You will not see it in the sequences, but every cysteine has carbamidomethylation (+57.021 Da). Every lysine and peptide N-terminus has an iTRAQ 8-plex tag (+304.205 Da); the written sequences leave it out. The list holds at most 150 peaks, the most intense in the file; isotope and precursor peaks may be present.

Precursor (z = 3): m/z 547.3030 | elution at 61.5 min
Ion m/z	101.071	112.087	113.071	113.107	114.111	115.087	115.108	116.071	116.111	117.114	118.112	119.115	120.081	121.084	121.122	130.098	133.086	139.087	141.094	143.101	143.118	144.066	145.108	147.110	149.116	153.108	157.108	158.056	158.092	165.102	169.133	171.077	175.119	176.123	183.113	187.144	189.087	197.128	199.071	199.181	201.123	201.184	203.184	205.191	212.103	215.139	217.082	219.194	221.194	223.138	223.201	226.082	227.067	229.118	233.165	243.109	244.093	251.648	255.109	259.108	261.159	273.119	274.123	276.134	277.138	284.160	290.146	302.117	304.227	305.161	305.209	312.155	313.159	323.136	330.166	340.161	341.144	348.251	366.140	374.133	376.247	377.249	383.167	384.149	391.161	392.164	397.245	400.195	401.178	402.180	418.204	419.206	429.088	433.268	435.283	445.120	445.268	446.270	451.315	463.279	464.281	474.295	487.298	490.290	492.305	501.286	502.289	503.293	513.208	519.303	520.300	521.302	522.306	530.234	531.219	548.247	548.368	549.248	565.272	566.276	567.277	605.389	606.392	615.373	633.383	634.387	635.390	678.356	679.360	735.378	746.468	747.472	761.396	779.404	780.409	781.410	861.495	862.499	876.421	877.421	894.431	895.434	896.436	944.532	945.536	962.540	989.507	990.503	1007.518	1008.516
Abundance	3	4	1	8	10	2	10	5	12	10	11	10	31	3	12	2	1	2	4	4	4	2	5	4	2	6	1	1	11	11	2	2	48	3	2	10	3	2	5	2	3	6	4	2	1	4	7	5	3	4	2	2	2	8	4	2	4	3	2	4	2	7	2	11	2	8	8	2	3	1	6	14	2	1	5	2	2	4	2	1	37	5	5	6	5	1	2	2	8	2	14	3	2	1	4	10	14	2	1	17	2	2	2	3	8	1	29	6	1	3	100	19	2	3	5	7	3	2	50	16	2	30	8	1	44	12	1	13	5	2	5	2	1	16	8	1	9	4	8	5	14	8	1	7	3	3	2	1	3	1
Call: ASGIIDTLFQDR
Confidence: very high
Modifications: only the fixed ones; Formula: C65[13C]7H118N19[15N]O23; Monoisotopic mass: 1638.8884 Da; Precursor error: -0.7 ppm; Intensity explained: 79%; Backbone bonds with an ion: 11 of 11; Measured neutral mass: 1638.887 Da; Residues the ladder does not order: none
What each peak is: 101.071 (imm(Q)); 112.087 (imm(R-NH3)); 113.107 (reporter); 114.111 (reporter); 115.108 (reporter); 116.111 (reporter); 117.114 (reporter); 118.112 (reporter); 119.115 (reporter); 121.122 (reporter); 157.108 (y1-H2O); 158.092 (y1-NH3); 175.119 (y1); 176.123 (y1 isotope); 187.144 (internal TL-CO); 189.087 (internal DT-CO); 197.128 (internal TL-H2O); 199.071 (internal DT-H2O); 201.123 (internal ID-CO); 215.139 (internal TL); 217.082 (internal DT); 229.118 (internal ID); 233.165 (internal LF-CO); 244.093 (internal QD); 261.159 (internal LF); 273.119 (y2-NH3); 274.123 (y2-NH3 isotope); 276.134 (internal FQ); 277.138 (internal FQ isotope); 290.146 (y2); 305.209 (intact tag); 312.155 (internal IDT-H2O); 313.159 (internal IDT-H2O isotope); 330.166 (internal IDT); 348.251 (a1); 376.247 (b1); 377.249 (b1 isotope); 391.161 (internal FQD); 392.164 (internal FQD isotope); 400.195 (y3-H2O); 401.178 (y3-NH3); 402.180 (y3-NH3 isotope); 418.204 (y3); 419.206 (y3 isotope); 435.283 (a2); 445.268 (b2-H2O); 446.270 (b2-H2O isotope); 463.279 (b2); 464.281 (b2 isotope); 492.305 (a3); 502.289 (b3-H2O); 503.293 (b3-H2O isotope); 520.300 (b3); 521.302 (b3 isotope); 522.306 (b3 2nd isotope); 565.272 (y4); 566.276 (y4 isotope); 567.277 (y4 2nd isotope); 605.389 (a4); 606.392 (a4 isotope); 615.373 (b4-H2O); 633.383 (b4); 634.387 (b4 isotope); 635.390 (b4 2nd isotope); 678.356 (y5); 679.360 (y5 isotope); 746.468 (b5); 747.472 (b5 isotope); 761.396 (y6-H2O); 779.404 (y6); 780.409 (y6 isotope); 781.410 (y6 2nd isotope); 861.495 (b6); 862.499 (b6 isotope); 876.421 (y7-H2O); 877.421 (y7-H2O isotope); 894.431 (y7); 895.434 (y7 isotope); 896.436 (y7 2nd isotope); 944.532 (b7-H2O); 945.536 (b7-H2O isotope); 962.540 (b7); 989.507 (y8-H2O); 990.503 (y8-H2O isotope); 1007.518 (y8); 1008.516 (y8 isotope)

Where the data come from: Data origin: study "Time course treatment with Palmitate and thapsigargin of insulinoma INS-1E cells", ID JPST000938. The sample derives from Rattus rattus. The sample: material: INS-1E insulinoma cells; strain: INS-1E. The peptides come from proteins digested with trypsin. MS2 spectra: HCD, acquired on LTQ Orbitrap Velos.